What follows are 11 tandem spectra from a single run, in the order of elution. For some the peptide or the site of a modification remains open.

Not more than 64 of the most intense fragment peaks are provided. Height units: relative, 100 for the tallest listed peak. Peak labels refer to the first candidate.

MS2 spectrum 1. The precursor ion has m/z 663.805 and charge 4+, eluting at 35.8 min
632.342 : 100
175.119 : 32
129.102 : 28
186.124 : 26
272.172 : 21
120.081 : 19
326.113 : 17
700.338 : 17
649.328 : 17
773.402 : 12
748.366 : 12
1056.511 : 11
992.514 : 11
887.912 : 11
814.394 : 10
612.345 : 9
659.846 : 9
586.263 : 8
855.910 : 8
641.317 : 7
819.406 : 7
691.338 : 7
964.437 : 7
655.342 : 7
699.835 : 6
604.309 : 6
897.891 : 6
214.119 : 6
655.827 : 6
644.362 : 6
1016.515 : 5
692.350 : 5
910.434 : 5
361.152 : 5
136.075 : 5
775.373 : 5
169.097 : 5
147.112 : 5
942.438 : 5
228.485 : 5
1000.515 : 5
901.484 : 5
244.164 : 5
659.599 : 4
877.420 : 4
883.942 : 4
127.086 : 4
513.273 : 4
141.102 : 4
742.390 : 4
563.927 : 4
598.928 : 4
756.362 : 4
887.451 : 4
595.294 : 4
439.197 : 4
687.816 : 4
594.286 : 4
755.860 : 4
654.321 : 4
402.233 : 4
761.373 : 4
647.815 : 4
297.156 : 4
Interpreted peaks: 147.112: y1, 594.286: y6, 691.338: y7, 748.366: y8, 877.420: y9, 964.437: y10, 129.102: y1-H2O, 186.124: y2-H2O, 604.309: b11-H3PO4^2, 647.815: b12-H3PO4^2, 687.816: b12-H2O^2
Proposed peptide: GSHS(+79.97)PQRPQLHSPAQSEGPSSLCGK, 0.60; or GSHSPQRPQLHS(+79.97)PAQSEGPSSLCGK, 0.15; or GS(+79.97)HSPQRPQLHSPAQSEGPSSLCGK, 0.10
The site of the modification is ambiguous.
From protein: Zinc finger and BTB domain-containing protein 48 (ZBTB48, P10074)

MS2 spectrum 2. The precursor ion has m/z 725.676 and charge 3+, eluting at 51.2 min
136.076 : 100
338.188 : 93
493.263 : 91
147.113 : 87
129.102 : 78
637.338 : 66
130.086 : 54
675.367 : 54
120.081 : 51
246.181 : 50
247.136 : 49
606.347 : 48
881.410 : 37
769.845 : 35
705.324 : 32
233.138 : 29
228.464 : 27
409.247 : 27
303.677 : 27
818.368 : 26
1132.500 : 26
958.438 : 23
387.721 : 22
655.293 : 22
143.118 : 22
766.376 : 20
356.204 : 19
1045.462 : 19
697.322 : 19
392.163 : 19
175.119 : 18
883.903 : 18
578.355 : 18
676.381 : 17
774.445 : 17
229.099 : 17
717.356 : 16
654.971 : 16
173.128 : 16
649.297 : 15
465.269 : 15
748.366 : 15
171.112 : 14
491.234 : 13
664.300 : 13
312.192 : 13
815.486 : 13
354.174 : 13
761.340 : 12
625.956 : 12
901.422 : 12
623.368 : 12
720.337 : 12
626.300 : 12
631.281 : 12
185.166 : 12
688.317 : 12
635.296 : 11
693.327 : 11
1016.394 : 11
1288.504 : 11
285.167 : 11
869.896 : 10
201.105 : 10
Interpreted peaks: 147.113: y1, 246.181: y2, 409.247: y3, 285.167: b2, 356.204: b3, 493.263: b4, 247.136: b4^2, 606.347: b5, 303.677: b5^2, 697.322: b13^2, 129.102: y1-H2O, 130.086: y1-NH3, 688.317: b13-H2O^2, 465.269: a4, 578.355: a5, 136.076: Y immonium
Proposed peptide: RQAHLCVLASNCD(-18.01)EPM(+15.99)YVK, 0.15; or RQAHLCVLAS(-18.01)NCDEPM(+15.99)YVK, 0.15
The site of the modification is ambiguous.

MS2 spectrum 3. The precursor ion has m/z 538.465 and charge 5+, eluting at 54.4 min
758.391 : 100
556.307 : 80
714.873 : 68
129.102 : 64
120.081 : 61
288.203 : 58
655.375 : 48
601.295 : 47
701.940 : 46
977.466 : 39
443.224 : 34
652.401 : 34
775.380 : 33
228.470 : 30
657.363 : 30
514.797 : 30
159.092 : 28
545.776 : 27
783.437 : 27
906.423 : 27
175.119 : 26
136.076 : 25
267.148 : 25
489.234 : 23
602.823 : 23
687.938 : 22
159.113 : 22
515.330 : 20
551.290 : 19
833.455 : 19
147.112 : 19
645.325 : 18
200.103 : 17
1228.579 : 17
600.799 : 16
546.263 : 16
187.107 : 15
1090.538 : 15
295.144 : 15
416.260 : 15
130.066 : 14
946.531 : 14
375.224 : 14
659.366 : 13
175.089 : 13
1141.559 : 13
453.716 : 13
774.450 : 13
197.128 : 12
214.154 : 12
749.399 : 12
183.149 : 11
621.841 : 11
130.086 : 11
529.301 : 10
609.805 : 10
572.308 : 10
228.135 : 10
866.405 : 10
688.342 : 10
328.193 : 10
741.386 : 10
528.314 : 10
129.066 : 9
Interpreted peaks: 147.112: y1, 551.290: y5, 688.342: y6, 775.380: y7, 906.423: y8, 453.716: y8^2, 977.466: y9, 489.234: y9^2, 1090.538: y10, 545.776: y10^2, 609.805: y11^2, 645.325: y12^2, 443.224: b4, 556.307: b5, 655.375: b6, 328.193: b6^2, 783.437: b7, 129.102: y1-H2O, 130.086: y1-NH3, 267.148: y2-NH3, 600.799: y11-H2O^2, 601.295: y11-NH3^2, 528.314: a5
Proposed peptide: KENALVQMADGNQAQLAMSHLN(-17.03)GHK, 0.65

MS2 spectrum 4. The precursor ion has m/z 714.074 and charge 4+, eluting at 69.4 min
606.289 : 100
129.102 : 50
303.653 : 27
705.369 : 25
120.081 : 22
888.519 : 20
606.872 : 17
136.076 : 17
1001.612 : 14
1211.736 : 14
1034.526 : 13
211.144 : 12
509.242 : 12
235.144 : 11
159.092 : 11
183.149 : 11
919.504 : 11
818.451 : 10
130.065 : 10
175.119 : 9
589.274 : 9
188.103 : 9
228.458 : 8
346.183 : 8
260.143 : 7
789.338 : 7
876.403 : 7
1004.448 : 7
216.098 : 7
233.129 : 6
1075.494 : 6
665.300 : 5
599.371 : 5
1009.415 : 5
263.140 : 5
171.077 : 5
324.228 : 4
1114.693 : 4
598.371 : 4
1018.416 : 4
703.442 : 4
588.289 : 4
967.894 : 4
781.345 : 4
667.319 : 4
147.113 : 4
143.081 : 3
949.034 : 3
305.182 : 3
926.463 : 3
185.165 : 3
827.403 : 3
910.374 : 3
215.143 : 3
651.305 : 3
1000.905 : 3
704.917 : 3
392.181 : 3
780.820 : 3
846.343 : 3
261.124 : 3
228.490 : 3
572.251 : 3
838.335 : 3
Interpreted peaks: 175.119: y1, 346.183: y3, 509.242: y4, 303.653: y5^2, 705.369: y6, 818.451: y7, 919.504: y8, 1034.526: y9, 260.143: b2, 789.338: b13^2, 846.343: b14^2, 910.374: b15^2, 967.894: b16^2, 1018.416: b17^2, 589.274: y5-NH3, 780.820: b13-NH3^2, 1009.415: b17-H2O^2, 233.129: internal PY-CO, 261.124: internal PY, 120.081: F immonium, 136.076: Y immonium, 159.092: W immonium
Proposed peptide: MKPTHT(-18.01)M(+15.99)VNCWFCNQDTLVPYGNR, 0.15; or MKPT(-18.01)HTM(+15.99)VNCWFCNQDTLVPYGNR, 0.15
The site of the modification is ambiguous.

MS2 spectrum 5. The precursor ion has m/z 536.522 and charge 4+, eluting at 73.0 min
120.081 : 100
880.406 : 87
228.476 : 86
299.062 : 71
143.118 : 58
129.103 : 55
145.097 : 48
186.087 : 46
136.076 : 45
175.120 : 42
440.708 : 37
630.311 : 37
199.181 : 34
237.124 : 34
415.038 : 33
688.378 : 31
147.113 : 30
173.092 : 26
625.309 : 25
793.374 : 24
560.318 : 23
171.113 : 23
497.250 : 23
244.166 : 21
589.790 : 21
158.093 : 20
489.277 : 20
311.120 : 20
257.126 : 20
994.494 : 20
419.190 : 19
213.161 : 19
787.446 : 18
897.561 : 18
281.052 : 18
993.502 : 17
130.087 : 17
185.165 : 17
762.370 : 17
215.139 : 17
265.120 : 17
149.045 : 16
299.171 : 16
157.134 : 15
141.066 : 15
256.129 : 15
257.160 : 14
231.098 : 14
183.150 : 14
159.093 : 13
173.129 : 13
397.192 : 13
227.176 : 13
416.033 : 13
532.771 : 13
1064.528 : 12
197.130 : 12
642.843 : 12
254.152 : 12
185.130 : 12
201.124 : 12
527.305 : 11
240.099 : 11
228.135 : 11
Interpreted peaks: 175.120: y1, 527.305: y4, 630.311: y5, 793.374: y6, 397.192: y6^2, 880.406: y7, 440.708: y7^2, 993.502: y8, 497.250: y8^2, 1064.528: y9, 532.771: y9^2, 589.790: y10^2, 625.309: y11^2, 173.092: b2, 158.093: y1-NH3, 256.129: b3-H2O, 419.190: b4-H2O, 762.370: b7-H2O, 145.097: a2, 257.126: internal ANA, 299.171: internal LAN, 136.076: Y immonium
Proposed peptide: TATYITELANALSYCHSKR picked at isotope +1, 0.99
From protein: Aurora kinase A (AURKA, O14965)

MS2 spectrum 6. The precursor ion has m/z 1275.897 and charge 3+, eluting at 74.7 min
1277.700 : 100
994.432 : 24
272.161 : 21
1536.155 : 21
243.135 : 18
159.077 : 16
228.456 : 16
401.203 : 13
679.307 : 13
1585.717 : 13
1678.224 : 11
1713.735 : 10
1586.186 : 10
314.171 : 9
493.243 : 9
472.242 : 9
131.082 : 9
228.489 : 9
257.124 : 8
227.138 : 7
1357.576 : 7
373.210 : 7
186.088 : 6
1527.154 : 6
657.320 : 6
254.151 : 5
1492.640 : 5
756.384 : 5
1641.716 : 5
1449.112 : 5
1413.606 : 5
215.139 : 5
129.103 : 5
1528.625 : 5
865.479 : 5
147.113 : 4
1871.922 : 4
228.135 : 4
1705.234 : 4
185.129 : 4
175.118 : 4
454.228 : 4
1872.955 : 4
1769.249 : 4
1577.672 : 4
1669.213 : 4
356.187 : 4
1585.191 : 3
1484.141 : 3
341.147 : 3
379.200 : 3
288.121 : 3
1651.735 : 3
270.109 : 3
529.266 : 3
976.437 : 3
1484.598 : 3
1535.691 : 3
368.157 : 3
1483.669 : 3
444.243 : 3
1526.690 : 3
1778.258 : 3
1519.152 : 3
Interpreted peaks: -
Proposed peptide: unidentified

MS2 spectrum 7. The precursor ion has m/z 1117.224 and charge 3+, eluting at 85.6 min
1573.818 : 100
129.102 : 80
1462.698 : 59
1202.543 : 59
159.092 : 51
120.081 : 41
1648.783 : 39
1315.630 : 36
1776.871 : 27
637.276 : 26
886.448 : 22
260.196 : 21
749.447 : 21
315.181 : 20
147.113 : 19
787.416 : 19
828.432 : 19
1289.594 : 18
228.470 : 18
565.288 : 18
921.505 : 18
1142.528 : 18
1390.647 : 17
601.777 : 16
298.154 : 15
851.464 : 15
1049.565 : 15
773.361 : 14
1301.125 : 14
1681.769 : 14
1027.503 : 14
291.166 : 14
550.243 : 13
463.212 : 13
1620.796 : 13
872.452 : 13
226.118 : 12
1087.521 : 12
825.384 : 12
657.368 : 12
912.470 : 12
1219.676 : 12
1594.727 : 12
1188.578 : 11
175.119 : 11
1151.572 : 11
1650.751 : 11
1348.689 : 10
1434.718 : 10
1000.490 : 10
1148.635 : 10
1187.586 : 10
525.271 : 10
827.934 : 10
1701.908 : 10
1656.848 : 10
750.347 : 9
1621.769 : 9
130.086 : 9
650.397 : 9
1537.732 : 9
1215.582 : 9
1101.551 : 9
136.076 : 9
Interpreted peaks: 147.113: y1, 260.196: y2, 749.447: y7, 921.505: y9, 1049.565: y10, 1148.635: y11, 1219.676: y12, 1573.818: y15, 787.416: y15^2, 1701.908: y16, 851.464: y16^2, 773.361: b6, 886.448: b7, 1000.490: b8, 1087.521: b9, 1202.543: b10, 601.777: b10^2, 1315.630: b11, 1462.698: b12, 1648.783: b13, 1776.871: b14, 1101.551: b18^2, 1301.125: b22^2, 129.102: y1-H2O, 130.086: y1-NH3, 1620.796: a13, 226.118: internal PQ, 315.181: internal WK, 120.081: F immonium, 159.092: W immonium
Proposed peptide: NREEMLLNSDIFWKPQEAVQGDVGSFVLK, 0.90

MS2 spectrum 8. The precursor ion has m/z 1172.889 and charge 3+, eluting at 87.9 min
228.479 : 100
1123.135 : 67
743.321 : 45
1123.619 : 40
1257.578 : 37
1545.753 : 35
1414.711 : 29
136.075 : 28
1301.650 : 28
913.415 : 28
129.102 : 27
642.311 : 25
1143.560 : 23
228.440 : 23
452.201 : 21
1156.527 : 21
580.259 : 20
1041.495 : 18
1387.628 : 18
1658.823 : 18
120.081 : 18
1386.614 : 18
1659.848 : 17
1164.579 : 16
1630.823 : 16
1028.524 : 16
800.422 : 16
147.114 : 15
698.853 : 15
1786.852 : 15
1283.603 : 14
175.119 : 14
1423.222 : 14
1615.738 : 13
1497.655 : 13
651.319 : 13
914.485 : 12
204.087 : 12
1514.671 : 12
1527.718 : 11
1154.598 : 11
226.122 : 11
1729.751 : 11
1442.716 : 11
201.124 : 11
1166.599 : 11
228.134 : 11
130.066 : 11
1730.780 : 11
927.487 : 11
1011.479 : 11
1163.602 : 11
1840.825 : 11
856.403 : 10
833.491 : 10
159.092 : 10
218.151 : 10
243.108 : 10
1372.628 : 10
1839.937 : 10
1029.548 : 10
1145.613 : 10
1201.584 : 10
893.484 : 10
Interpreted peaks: 147.114: y1, 218.151: y2, 452.201: y4, 580.259: y5, 743.321: y6, 856.403: y7, 913.415: y8, 1041.495: y9, 1156.527: y10, 1257.578: y11, 1386.614: y12, 1514.671: y13, 1615.738: y14, 1729.751: y15, 800.422: b7, 1028.524: b9, 1143.560: b10, 1301.650: b12, 651.319: b12^2, 1414.711: b13, 1545.753: b14, 1658.823: b15, 129.102: y1-H2O, 201.124: y2-NH3, 1497.655: y13-NH3, 1283.603: b12-H2O, 642.311: b12-H2O^2, 698.853: b13-H2O^2, 1527.718: b14-H2O, 228.134: internal LN, 243.108: internal QN, 136.075: Y immonium, 1387.628: y12 isotope
Proposed peptide: TDSRLNLLDDGTLMIQNTQETDQGIYQCMAK picked at isotope +1, 0.99
From protein: Peroxidasin homolog (PXDN, Q92626)

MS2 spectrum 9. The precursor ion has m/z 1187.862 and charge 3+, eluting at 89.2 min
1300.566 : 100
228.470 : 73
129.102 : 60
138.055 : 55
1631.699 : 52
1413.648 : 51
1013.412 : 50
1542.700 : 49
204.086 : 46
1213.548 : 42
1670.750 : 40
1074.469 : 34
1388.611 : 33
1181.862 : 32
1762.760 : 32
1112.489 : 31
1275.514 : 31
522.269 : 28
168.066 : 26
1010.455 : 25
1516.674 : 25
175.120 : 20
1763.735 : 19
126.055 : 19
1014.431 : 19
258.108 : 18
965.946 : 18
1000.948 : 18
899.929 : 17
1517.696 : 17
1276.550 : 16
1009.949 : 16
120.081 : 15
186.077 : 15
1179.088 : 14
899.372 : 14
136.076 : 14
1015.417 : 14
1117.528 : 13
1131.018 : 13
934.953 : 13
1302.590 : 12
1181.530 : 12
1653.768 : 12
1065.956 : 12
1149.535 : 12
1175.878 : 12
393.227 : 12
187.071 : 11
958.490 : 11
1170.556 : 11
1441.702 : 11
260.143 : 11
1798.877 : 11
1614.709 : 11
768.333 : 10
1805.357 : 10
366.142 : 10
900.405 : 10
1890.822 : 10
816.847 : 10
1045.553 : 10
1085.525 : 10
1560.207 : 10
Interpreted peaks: 175.120: y1, 393.227: y3, 522.269: y4, 768.333: y6, 899.372: y7, 1013.412: y8, 1112.489: y9, 1213.548: y10, 1300.566: y11, 1413.648: y12, 1542.700: y13, 1670.750: y14, 1798.877: y15, 899.929: y15^2, 187.071: b2, 1275.514: b11, 1388.611: b12, 1516.674: b13, 1631.699: b14, 1762.760: b15, 1890.822: b16, 1009.949: b17^2, 1074.469: b18^2, 1131.018: b19^2, 1014.431: y17-NH3^2, 1614.709: y27-NH3^2, 1000.948: b17-H2O^2, 1065.956: b18-NH3^2, 1181.530: precursor-H2O^3, 1181.862: precursor-NH3^3, 258.108: internal EQ, 260.143: internal MK, 120.081: F immonium, 1010.455: b17^2 isotope
Proposed peptide: DAEQESQMRAEIQDMKQELSTVNMMDEFAR picked at isotope +1, 0.99
From protein: Guided entry of tail-anchored proteins factor 1 (GET1, O00258)

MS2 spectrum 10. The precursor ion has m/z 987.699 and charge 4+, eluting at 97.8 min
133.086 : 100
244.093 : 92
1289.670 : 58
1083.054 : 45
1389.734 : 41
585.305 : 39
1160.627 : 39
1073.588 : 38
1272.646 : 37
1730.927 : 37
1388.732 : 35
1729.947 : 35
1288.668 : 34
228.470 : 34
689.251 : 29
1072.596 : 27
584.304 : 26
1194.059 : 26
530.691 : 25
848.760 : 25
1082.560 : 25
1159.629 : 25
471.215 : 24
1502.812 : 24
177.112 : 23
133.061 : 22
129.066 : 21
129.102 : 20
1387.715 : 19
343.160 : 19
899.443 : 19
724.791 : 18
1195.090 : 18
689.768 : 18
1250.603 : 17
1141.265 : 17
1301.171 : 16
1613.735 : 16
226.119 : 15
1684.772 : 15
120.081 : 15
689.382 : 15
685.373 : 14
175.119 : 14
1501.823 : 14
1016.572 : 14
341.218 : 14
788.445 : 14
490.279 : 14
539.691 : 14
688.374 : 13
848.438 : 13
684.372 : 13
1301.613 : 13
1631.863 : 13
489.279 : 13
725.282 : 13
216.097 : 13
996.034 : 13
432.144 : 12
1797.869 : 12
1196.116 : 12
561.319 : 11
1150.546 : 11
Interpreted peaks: 1250.603: y10, 1613.735: y13, 1684.772: y14, 1797.869: y15, 899.443: y15^2, 1150.546: y20^2, 1194.059: y21^2, 539.691: b9^2, 724.791: b13^2, 129.102: y1-H2O, 530.691: b9-H2O^2, 120.081: F immonium
Proposed peptide: KHS(+79.97)DNEAESIADALSSTSNILASEFFEEEKQESPK, 0.30; or KHSDNEAES(+79.97)IADALSSTSNILASEFFEEEKQESPK, 0.25
The site of the modification is ambiguous.

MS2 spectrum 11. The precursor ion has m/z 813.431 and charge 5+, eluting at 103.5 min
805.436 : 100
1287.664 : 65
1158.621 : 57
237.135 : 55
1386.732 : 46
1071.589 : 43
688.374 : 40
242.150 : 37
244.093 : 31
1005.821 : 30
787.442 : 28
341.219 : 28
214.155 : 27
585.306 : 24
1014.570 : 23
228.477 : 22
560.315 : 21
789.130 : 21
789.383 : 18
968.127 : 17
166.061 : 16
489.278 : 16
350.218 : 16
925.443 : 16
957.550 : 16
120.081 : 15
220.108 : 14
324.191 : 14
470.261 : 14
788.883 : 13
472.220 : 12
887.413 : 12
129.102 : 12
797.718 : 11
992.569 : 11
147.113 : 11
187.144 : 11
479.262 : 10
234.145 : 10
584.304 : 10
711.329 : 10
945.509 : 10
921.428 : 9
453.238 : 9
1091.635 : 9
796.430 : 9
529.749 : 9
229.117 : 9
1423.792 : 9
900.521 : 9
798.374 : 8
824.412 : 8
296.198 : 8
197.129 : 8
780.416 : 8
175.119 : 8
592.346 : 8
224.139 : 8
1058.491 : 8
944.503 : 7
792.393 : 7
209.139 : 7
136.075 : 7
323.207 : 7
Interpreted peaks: -
Proposed peptide: none found

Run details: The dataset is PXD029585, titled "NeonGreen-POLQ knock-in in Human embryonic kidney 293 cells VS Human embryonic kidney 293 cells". Sample organism: Homo sapiens. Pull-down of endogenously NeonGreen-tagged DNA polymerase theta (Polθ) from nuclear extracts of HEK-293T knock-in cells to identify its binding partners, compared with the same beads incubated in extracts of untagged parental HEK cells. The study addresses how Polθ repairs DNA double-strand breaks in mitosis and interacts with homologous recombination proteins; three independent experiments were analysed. Nuclear extracts (5 mg) immunoprecipitated with mNeonGreen-Trap magnetic agarose beads, on-bead trypsin/LysC digestion, C18 StageTip desalting; label-free nanoLC-MS/MS on Orbitrap Exploris 480. Recorded for this sample: strain: HEK-293T; material: nuclear extract; extract: mNeonGreen-Trap immunoprecipitation. Digestion was done with trypsin. Recorded with HCD fragmentation (instrument: Orbitrap Exploris 480).